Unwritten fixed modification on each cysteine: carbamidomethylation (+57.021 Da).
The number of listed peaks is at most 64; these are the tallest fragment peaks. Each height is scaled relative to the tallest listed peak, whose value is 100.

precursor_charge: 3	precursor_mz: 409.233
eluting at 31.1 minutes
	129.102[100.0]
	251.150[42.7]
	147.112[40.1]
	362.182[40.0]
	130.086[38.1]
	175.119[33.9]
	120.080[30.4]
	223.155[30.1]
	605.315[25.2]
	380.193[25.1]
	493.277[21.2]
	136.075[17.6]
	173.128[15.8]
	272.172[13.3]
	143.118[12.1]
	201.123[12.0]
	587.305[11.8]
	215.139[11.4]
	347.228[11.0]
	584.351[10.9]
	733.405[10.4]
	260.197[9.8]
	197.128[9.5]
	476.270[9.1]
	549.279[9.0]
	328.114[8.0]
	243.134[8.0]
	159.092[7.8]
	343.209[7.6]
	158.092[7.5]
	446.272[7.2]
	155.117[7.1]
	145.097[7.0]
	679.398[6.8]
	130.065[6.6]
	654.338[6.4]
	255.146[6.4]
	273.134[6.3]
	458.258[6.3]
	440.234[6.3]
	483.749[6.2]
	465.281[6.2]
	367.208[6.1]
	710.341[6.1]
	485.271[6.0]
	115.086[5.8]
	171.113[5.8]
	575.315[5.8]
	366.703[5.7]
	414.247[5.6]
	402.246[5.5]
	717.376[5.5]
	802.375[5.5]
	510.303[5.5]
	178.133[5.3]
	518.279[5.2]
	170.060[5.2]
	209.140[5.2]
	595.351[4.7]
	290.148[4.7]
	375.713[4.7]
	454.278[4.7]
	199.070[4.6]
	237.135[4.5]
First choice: HLELKEESLK (confident, 99%)
Elemental formula: C54H92N14O18
Theoretical neutral mass: 1224.6714 Da
Share of listed intensity explained: 61%
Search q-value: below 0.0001
Protein match: Atlastin-1 (ATL1, A0A6J2BB14)
Taxon: Zalophus californianus
Explained peaks:
| m/z | ion |
|---|---|
| 147.11 | y1 |
| 260.20 | y2 |
| 347.23 | y3 |
| 476.27 | y4 |
| 605.32 | y5 |
| 733.41 | y6 |
| 367.21 | y6^2 |
| 251.15 | b2 |
| 380.19 | b3 |
| 493.28 | b4 |
| 375.71 | b6^2 |
| 440.23 | b7^2 |
| 483.75 | b8^2 |
| 129.10 | y1-18 |
| 130.09 | y1-17 |
| 458.26 | y4-18 |
| 587.31 | y5-18 |
| 362.18 | b3-18 |
| 366.70 | b6-18^2 |
| 223.16 | a2 |
| 465.28 | a4 |
| 173.13 | int. SL-28 |
| 201.12 | int. SL |
| 215.14 | int. LE-28 |
| 243.13 | int. LE |

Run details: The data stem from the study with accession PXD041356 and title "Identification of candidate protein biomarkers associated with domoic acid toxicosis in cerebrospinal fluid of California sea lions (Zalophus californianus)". The sample was prepared from Zalophus californianus. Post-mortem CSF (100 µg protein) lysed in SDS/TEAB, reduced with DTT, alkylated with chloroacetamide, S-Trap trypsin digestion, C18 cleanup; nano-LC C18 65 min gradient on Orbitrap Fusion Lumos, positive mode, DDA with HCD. Recorded for this sample: material: cerebrospinal fluid; setting: stranded animals in rehabilitation, collected post-mortem. Digestion enzyme: trypsin. Instrument: Orbitrap Fusion Lumos.